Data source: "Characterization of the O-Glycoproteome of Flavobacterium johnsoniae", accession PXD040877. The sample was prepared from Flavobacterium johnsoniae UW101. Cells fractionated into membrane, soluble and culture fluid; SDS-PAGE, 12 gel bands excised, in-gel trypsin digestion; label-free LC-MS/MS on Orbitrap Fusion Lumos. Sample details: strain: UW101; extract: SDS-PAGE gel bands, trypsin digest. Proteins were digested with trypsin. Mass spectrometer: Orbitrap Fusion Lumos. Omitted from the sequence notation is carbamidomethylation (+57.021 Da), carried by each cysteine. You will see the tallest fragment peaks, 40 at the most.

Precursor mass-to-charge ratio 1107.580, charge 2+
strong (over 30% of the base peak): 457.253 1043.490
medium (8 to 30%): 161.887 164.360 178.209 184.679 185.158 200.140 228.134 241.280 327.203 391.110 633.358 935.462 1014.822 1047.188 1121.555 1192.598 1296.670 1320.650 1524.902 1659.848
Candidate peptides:
  NIVIDPNKQASVSYLDPQGR - 90%
Elemental formula: C96H156N28O32; Theoretical neutral mass: 2213.1440 Da; From protein: YD repeat protein (Fjoh_0606, A5FMC0); Species: Flavobacterium johnsoniae; Observed mass: 2213.145 Da
Interpreted peaks: 200.140 a2; 228.134 b2; 327.203 b3; 457.253 y4; 935.462 y8; 1121.555 y10; 1192.598 y11; 1320.650 y12; 1659.848 y15